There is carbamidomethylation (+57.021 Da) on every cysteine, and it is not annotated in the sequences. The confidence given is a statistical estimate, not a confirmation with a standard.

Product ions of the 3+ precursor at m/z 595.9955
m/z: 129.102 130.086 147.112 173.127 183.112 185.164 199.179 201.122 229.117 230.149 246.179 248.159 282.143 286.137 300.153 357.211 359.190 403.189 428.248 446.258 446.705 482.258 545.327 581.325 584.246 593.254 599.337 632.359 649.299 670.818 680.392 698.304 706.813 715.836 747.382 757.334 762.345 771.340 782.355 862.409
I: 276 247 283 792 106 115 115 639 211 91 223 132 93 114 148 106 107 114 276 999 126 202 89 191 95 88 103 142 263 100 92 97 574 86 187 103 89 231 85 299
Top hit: SILN(+0.98)AVVLIDDSVPTTK (99%)
Modified residues: deamidation on N4
Backbone bonds with an ion: 9 of 16
Neutral mass: 1784.965 Da
Order taken from the database: S1-I2, L3-V6, V7-I9, P14-T15
Identified fragments: y1-H2O+ (129.102) | y1-NH3+ (130.086) | y1+ (147.112) | a2+ (173.127) | b2-H2O+ (183.112) | b2+ (201.122) | int. LN(+0.98) (229.117) | y2-H2O+ (230.149) | y2+ (248.159) | int. N(+0.98)AV (286.137) | int. LN(+0.98)A (300.153) | y4-H2O+ (428.248) | y4+ (446.258) | b5-H2O+ (482.258) | y5+ (545.327) | b6-H2O+ (581.325) | b6+ (599.337) | y6+ (632.359) | b7-H2O+ (680.392) | y7+ (747.382) | y8+ (862.409)

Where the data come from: Sample origin: Homo sapiens. Proteolytic enzyme: trypsin. Method used for fragmentation: HCD.